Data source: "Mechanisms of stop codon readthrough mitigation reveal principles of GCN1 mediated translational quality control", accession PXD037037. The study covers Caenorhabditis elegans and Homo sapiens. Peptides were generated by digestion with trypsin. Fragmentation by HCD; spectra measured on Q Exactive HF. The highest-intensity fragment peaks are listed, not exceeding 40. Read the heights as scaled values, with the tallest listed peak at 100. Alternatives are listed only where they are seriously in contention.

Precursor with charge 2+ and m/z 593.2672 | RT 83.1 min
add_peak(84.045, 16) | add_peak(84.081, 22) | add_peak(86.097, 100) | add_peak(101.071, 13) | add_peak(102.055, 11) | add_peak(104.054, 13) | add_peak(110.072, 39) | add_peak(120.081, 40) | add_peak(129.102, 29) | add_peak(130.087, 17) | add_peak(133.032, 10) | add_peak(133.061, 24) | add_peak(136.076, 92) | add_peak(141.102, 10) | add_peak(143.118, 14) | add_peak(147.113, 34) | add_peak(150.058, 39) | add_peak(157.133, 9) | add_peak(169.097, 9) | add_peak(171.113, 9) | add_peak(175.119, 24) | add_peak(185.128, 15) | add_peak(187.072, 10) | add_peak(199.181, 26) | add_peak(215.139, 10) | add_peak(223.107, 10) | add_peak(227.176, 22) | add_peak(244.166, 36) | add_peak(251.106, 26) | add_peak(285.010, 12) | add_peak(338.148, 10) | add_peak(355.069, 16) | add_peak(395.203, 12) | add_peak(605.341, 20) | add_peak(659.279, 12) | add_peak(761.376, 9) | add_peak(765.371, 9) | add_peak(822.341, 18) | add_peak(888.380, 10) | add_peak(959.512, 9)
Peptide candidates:
* YSYAHAEITM - 45%
Precursor neutral mass: 1184.520 Da
Peak assignments: 84.05 [imm. E-H2O] | 86.10 [imm. L/I] | 102.06 [imm. E] | 104.05 [imm. M] | 110.07 [imm. H] | 136.08 [imm. Y] | 150.06 [y1] | 215.14 [int IT] | 223.11 [a2] | 251.11 [b2] | 338.15 [b6-H2O 2+] | 822.34 [b7]